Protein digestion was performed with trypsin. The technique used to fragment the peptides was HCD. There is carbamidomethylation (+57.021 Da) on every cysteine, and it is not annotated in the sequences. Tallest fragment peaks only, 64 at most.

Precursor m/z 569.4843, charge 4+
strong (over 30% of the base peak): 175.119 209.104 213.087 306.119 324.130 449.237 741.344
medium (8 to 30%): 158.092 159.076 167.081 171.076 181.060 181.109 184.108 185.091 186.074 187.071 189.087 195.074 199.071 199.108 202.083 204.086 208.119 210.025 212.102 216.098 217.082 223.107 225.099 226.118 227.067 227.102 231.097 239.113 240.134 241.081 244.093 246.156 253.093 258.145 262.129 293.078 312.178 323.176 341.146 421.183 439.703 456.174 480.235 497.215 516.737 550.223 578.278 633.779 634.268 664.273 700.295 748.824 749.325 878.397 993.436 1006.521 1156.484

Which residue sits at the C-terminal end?
Arginine (R).

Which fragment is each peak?
175.12,y1+ +R
312.18,y2+ +H
449.24,y3+ +H
578.28,y4+ +E
741.34,y5+ +Y
878.40,y6+ +H
439.70,y6++
993.44,y7+ +D
497.22,y7++
1156.48,y8+ +Y
700.30,y10++ +DQ
748.82,y11++ +P
209.10,b2+ +HA
324.13,b3+ +D
421.18,b4+ +P
550.22,b5+ +E
664.27,b6+ +N
158.09,y1-NH3+
633.78,y9-H2O++
634.27,y9-NH3++
306.12,b3-H2O+
181.11,a2+
159.08,AD-CO internal
185.09,DP-CO internal
187.07,AD internal
199.11,PE-CO internal
213.09,DP internal
216.10,EN-CO internal
225.10,DH-CO internal
227.10,PE internal
244.09,EN internal
253.09,DH internal
341.15,PEN internal
456.17,DPEN internal
749.33,y11++ isotope

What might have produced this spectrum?
HADPENDPDQYDHYEHHR [secure, 99%]